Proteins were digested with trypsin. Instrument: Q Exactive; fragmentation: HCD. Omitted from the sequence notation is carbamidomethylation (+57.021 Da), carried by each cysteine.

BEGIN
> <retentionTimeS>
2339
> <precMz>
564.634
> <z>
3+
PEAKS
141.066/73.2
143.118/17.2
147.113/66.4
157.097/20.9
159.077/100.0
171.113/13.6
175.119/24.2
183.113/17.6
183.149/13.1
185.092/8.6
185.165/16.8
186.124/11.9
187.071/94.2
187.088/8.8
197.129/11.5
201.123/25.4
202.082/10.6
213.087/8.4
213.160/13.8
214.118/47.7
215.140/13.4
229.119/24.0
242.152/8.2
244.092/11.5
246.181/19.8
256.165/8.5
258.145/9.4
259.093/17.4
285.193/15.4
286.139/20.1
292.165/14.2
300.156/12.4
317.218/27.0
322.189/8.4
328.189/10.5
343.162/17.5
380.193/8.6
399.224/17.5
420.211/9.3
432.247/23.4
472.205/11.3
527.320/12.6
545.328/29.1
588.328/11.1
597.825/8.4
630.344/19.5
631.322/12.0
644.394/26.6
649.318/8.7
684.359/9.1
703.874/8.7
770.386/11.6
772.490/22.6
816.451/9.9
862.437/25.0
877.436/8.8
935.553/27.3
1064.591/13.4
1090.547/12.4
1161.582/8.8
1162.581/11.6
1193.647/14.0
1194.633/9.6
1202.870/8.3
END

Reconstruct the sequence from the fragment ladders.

Precursor m/z = 564.634, charge = 3+, neutral mass = 1690.880 Da.

y ladder (C-terminus first), start = water + proton (19.018):
y1 147.113: +128.095 = K
y2 246.181: +99.068 = V
y3 317.218: +71.037 = A
y4 432.247: +115.029 = D
y5 545.328: +113.081 = L/I
y6 644.394: +99.066 = V
y7 772.490: +128.096 = K
y8 935.553: +163.063 = Y
y9 1064.591: +129.038 = E
y10 1193.647: +129.056 = E
Going from the last y ion to the whole peptide (MH+): 498.24 = a gap (residues unknown)

In the b series, reading runs from the N-terminus and begins at a proton (1.007):
b? 187.071: +186.064 = tentatively W, or A + D, or E + G, order unknown
b? 286.139: +99.068 = V
b? 343.162: +57.023 = G

b 343.162 plus y 1193.647 differs from the neutral mass plus two protons by 156.09 = tentatively R, or G + V, order unknown

These singly charged ions give only part of the sequence: <186.064>VG<156.09>EEYKVLDAVK. L stands for leucine or isoleucine, which have the same mass.

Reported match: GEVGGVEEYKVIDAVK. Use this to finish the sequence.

186.064 Da is GE, whose residues add up to 186.064.
156.09 Da is GV, whose residues add up to 156.090.
Total: 1690.878 Da calculated, 1690.880 Da from the precursor.

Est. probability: 99%
Assigned peaks:
147.11: y1 +K
246.18: y2 +V
317.22: y3 +A
432.25: y4 +D
545.33: y5 +I
644.39: y6 +V
772.49: y7 +K
935.55: y8 +Y
1064.59: y9 +E
1193.65: y10 +E
703.87: y13(2+) +GGV
187.07: b2 +GE
286.14: b3 +V
343.16: b4 +G
527.32: y5-H2O
588.33: y10-H2O(2+)
159.08: a2
258.15: a3
143.12: int AV-CO
157.10: int VG
171.11: int AV
185.17: int VI-CO
201.12: int EV-CO
213.16: int VI
214.12: int VGG
229.12: int EV
259.09: int EE
292.17: int YK
300.16: int IDA
399.22: int VIDA